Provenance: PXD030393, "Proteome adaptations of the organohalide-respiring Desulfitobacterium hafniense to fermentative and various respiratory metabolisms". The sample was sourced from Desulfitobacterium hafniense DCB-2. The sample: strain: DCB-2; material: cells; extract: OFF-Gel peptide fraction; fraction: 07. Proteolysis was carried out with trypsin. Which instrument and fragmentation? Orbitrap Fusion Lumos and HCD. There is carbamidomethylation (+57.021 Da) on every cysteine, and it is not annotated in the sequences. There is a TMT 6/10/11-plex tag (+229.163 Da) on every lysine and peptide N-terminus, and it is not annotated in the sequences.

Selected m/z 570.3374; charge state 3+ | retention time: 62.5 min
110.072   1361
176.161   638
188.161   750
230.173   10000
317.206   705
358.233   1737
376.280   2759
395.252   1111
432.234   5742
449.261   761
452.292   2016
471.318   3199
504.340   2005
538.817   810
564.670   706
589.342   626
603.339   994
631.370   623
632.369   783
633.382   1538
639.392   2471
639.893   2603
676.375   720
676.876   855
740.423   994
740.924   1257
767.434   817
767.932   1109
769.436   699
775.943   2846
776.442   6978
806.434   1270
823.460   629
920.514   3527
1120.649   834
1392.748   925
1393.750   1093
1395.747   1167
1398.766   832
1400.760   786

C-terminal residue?
Lysine, symbol K.

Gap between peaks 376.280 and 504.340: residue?
The distance between the peaks is 128.060, which fits the residue mass of glutamine (Q), 128.059.

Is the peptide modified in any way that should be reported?
Yes, the peptide bears oxidation to kynurenine on W5.

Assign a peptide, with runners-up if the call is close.
SDKPW(+3.99)EQK
Confidence: 0.90

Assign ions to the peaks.
tag ion	230.173
b1	317.206
y1	376.280
b3^2+	395.252
b2	432.234
y2	504.340
b5^2+	538.817
parent-NH3^3+	564.670
b6^2+	603.339
y3	633.382
y6^2+	639.392
y6^2+ M+1	639.893
y4-NH3	806.434
y4	823.460
y5	920.514

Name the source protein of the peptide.
Hemerythrin-like metal-binding protein (Dhaf_2262, B8FST2), residues 34 to 41.

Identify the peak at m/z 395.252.
Ion: b3^2+. m/z: 395.252. Corresponds to the first 3 residues (SDK), charge 2+.

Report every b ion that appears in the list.
b1, b2, b3, b5 and b6.

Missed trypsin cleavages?
None were missed.